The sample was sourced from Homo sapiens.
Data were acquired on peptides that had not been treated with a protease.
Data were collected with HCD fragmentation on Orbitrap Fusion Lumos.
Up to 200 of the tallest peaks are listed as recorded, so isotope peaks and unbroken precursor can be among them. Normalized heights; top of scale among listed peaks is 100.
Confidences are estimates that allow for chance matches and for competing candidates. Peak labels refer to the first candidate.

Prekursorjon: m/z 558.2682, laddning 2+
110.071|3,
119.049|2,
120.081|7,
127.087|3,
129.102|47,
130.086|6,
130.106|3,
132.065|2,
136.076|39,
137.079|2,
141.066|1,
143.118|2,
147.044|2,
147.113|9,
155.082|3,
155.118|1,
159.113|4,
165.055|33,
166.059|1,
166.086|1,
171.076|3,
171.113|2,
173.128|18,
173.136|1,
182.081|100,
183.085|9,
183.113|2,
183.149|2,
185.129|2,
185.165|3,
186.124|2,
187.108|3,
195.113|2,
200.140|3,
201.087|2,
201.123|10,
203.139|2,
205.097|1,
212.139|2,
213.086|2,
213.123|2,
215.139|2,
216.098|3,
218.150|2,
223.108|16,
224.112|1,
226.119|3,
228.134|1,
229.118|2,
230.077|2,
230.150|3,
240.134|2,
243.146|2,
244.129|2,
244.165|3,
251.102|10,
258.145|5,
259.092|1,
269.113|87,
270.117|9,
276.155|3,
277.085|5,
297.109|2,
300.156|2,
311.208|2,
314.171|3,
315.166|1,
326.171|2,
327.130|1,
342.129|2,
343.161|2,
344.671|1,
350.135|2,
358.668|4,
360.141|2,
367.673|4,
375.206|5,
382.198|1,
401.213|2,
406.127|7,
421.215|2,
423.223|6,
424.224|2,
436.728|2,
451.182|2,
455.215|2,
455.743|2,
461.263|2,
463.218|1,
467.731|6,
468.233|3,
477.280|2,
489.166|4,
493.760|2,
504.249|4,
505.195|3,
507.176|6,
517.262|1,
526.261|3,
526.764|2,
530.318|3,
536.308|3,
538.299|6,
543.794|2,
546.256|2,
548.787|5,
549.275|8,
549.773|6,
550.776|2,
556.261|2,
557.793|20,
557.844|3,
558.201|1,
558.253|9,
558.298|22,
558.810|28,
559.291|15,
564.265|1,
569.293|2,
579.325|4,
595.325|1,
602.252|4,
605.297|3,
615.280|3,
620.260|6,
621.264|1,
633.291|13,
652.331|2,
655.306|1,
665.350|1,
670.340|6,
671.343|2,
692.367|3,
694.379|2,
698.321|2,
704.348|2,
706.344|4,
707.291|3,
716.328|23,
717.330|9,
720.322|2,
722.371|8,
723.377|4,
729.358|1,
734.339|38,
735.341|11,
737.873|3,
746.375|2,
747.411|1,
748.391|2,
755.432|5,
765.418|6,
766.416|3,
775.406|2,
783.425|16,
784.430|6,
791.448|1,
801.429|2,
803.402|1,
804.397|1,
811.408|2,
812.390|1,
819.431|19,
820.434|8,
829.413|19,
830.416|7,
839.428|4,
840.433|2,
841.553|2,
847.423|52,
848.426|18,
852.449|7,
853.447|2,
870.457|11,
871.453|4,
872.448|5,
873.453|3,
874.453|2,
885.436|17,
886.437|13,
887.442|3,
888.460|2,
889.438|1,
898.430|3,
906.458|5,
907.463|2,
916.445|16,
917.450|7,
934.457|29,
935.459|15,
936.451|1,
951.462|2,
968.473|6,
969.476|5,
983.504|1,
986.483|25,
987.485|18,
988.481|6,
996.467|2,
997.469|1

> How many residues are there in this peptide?
9 residues.

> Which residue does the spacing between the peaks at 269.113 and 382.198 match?
gap=113.085; residue=leucine or isoleucine (L/I); residue mass=113.084

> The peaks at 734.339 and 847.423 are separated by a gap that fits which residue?
Spacing 113.084 -> leucine or isoleucine (L/I), residue mass 113.084.

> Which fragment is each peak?
136.08	imm Y
137.08	imm Y+i
173.13	internal LS-CO
182.08	y1
183.09	y1+i
183.11	internal LS-H2O
201.12	internal LS
215.14	internal TL
251.10	y2-H2O
259.09	internal EE
269.11	y2
270.12	y2+i
277.09	internal M[Oxidation]E
311.21	b3-CH4SO
342.13	internal EET-H2O
358.67	b6-H2O²⁺
360.14	internal EET
367.67	b6²⁺
375.21	b3
382.20	y3
406.13	internal M[Oxidation]EE
467.73	b8²⁺
468.23	b8²⁺+i
504.25	b4
505.20	internal VM[Oxidation]EE
507.18	internal M[Oxidation]EET
569.29	b5-CH4SO
605.30	a5
615.28	b5-H2O
633.29	b5
670.34	b6-CH4SO
671.34	b6-CH4SO+i
706.34	a6
716.33	b6-H2O
717.33	b6-H2O+i
734.34	b6
735.34	b6+i
783.43	b7-CH4SO
784.43	b7-CH4SO+i
819.43	a7
820.43	a7+i
829.41	b7-H2O
830.42	b7-H2O+i
847.42	b7
848.43	b7+i
870.46	b8-CH4SO
871.45	b8-CH4SO+i
906.46	a8
907.46	a8+i
916.45	b8-H2O
917.45	b8-H2O+i
934.46	b8
935.46	b8+i

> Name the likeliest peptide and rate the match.
KVM[Oxidation]EETLSY
Est. probability: 99%
Probably co-isolated: KTYGEIFEK (2+, m/z 557.79): y1 147.11, b2 230.15, y2 276.16, y3 423.22, y4 536.31, y5 665.35, y6 722.37, b7 839.43, y7 885.44, b8 968.47, y8 986.48